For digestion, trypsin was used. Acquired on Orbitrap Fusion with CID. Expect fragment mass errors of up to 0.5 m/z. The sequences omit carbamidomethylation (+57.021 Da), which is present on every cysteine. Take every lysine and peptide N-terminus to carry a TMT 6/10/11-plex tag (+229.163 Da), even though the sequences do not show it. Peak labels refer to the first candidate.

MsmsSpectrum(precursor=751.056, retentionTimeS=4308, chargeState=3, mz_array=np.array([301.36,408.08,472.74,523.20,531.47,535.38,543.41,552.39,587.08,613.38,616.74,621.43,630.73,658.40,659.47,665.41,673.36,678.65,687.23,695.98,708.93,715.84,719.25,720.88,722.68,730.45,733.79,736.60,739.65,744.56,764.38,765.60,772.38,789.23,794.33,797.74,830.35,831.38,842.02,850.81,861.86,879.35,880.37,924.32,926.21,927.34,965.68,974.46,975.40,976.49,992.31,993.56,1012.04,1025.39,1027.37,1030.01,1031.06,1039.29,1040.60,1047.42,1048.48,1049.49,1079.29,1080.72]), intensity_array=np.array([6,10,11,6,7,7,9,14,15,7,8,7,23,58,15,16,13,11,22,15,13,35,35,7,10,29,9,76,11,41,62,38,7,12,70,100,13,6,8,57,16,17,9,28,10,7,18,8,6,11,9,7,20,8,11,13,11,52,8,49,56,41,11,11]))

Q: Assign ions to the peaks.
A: [(552.39, "y4"), (665.41, "y5 +I"), (764.38, "y6 +V"), (879.35, "y7 +D"), (719.25, "y12^2+"), (797.74, "y13^2+ +R"), (301.36, "b1 +A"), (543.41, "b3 +QN"), (658.40, "b4 +D"), (587.08, "b8^2+"), (630.73, "b9^2+ +S"), (687.23, "b10^2+ +L"), (744.56, "b11^2+ +D"), (794.33, "b12^2+ +V"), (850.81, "b13^2+ +I"), (924.32, "b14^2+ +F"), (1039.29, "b16^2+ +TE"), (535.38, "y4-NH3"), (531.47, "y9-H2O^2+"), (621.43, "b9-H2O^2+"), (965.68, "b15-H2O^2+"), (1030.01, "b16-H2O^2+"), (659.47, "b4 isotope"), (880.37, "y7 isotope")]

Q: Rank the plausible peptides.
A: AQNDRETQSLDVIFTER, secure, 99%

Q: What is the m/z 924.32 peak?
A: The ion b14^2+ accounts for m/z 924.32: the first 14 residues (AQNDRETQSLDVIF), charge 2+.